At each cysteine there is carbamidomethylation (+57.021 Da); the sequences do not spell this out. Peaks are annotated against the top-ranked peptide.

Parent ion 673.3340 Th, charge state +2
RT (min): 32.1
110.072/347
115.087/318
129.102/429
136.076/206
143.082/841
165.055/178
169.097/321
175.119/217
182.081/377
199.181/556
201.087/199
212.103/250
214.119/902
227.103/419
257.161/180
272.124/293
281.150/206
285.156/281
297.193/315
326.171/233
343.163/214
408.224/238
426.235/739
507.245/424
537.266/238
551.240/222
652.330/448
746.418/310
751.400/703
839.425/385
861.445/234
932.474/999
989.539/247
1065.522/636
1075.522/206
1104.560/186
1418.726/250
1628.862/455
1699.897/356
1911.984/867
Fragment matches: 115.087 (a2); 136.076 (imm Y); 143.082 (b2); 182.081 (y1); 214.119 (b3); 257.161 (a4); 272.124 (AAE internal); 281.150 (y2); 285.156 (b4); 297.193 (PAK internal); 326.171 (PEV internal); 343.163 (AAAE internal); 426.235 (EPAK internal); 507.245 (y4); 652.330 (PAKEPE internal); 839.425 (b9); 932.474 (y8); 1065.522 (b11)
Best candidate: AAAAEPAKEPEVY - 99%
PTMs: none | Formula: C60H92N14O21 | Calculated mass: 1344.6561 Da | Mass error: -2.0 ppm | Share of listed intensity explained: 52% | Backbone bonds with an ion: 7 of 12 | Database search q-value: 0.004 | Precursor neutral mass: 1344.653 Da | Peptide ends: one end was not made by the enzyme | Residues whose order the peaks leave open: P6-E9, P10-E11

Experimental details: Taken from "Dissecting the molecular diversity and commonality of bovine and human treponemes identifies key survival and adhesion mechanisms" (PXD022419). Recorded for this sample: organism: Treponema phagedenis; material: cell pellet. The sample was digested using trypsin. Data were collected on Q Exactive.